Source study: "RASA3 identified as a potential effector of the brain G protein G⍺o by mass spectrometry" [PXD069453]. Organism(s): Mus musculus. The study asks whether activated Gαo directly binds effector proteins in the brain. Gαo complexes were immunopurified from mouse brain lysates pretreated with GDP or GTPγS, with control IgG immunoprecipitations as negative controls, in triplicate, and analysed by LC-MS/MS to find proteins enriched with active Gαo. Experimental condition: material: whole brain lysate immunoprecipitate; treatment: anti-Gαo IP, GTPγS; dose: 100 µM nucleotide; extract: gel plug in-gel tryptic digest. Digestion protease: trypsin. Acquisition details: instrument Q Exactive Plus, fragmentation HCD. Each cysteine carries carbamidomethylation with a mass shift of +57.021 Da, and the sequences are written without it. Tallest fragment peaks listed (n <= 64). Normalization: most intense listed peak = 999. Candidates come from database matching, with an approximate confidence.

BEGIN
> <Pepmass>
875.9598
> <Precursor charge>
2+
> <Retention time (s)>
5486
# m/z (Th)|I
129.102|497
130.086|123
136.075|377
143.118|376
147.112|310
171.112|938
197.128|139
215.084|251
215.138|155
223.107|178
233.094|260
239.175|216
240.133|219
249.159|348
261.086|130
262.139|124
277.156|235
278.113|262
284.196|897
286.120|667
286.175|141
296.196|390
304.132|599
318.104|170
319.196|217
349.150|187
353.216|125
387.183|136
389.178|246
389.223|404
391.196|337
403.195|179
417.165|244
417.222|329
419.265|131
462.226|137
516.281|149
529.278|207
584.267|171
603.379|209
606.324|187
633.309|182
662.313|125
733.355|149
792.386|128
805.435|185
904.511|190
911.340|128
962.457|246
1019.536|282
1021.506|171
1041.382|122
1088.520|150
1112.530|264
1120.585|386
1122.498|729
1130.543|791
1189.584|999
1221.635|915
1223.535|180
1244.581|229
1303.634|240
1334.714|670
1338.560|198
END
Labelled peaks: 147.112 y1+ +K; 603.379 y6+; 805.435 y8+ +SD; 904.511 y9+ +V; 1019.536 y10+ +D; 1120.585 y11+ +T; 1221.635 y12+ +T; 1334.714 y13+ +L; 233.094 b2+ +MT; 304.132 b3+ +A; 417.222 b4+ +I; 129.102 y1-H2O+; 130.086 y1-NH3+; 215.084 b2-H2O+; 286.120 b3-H2O+; 1130.543 b11-H2O+; 389.223 a4+; 286.175 internal TAI
Suggested sequence: MTAILTTDVSDKAGSLK 90%
Theoretical neutral mass: 1749.9183 Da
Precursor mass error: -7.5 ppm
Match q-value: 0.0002
Protein's organism: Mus musculus
Measured neutral mass: 1749.905 Da
Order not shown by the fragments: M1-T2, S10-D11, K12-L16